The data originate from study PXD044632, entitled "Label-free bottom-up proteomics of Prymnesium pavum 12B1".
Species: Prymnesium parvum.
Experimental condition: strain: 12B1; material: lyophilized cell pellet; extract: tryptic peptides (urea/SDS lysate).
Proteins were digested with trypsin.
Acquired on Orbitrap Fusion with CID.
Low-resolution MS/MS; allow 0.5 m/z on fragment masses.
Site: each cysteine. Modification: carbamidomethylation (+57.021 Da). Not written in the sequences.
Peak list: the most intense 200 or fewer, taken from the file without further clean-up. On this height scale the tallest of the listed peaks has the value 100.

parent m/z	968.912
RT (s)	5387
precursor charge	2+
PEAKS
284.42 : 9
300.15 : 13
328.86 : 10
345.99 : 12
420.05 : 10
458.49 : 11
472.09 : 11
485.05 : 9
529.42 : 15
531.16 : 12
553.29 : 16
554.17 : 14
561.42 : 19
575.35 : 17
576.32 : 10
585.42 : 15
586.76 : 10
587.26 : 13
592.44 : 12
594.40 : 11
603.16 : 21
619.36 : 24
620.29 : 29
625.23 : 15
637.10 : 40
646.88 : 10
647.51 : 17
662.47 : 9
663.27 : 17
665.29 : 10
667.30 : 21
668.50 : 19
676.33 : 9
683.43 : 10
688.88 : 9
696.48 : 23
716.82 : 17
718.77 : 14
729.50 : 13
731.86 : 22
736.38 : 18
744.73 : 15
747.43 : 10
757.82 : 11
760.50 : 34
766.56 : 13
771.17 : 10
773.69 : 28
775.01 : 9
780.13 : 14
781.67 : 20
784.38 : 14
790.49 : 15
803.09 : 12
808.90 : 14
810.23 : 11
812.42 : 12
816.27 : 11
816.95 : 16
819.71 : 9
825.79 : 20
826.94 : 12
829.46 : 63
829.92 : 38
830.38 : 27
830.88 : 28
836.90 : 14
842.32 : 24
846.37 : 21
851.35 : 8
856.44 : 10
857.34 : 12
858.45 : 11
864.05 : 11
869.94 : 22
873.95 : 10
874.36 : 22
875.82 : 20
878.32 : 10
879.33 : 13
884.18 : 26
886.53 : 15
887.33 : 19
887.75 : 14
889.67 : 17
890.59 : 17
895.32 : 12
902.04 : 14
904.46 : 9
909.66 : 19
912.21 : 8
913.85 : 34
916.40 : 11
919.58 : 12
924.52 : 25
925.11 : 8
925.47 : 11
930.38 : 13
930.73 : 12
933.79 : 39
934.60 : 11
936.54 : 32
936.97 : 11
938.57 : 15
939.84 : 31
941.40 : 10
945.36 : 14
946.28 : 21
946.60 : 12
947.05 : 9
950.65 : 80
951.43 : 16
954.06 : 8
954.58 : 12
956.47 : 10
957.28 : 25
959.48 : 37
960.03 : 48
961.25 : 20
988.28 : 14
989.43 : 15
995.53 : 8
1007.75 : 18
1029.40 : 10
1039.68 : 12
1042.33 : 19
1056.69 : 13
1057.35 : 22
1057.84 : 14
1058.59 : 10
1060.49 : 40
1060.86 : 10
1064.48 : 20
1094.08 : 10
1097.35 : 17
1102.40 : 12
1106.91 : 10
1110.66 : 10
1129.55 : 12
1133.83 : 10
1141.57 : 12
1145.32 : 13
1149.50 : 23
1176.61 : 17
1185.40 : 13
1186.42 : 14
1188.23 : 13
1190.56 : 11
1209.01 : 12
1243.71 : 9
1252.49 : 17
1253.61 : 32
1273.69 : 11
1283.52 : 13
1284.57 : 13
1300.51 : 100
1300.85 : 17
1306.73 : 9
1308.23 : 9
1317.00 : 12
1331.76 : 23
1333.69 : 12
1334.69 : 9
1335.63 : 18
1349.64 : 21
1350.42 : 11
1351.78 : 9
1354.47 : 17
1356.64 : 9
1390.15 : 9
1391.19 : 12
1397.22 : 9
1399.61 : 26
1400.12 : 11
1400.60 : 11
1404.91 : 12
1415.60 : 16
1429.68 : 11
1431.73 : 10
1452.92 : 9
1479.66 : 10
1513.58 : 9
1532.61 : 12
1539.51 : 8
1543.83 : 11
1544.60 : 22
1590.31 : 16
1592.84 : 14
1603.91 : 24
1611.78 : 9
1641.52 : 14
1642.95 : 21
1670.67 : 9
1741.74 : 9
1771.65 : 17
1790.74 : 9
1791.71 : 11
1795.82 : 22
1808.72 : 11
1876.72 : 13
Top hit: M[Oxidation]SVGFVGNSTCMQEVM[Oxidation]K (toss-up) / M[Oxidation]SVGFVGNSTCM[Oxidation]QEVMK (toss-up)
Too few site-determining ions to place the modification firmly.
Peak annotations, assuming the first:
| m/z | ion |
|---|---|
| 941.40 | y7 |
| 1042.33 | y8 |
| 1129.55 | y9 |
| 1300.51 | y11 |
| 1399.61 | y12 |
| 637.10 | b6 |
| 895.32 | b9 |
| 1415.60 | b13 |
| 1544.60 | b14 |
| 1790.74 | b16 |
| 619.36 | b6-H2O |
| 676.33 | b7-H2O |
| 878.32 | b9-NH3 |
| 960.03 | prec-H2O++ |
| 1791.71 | b16 iso1 |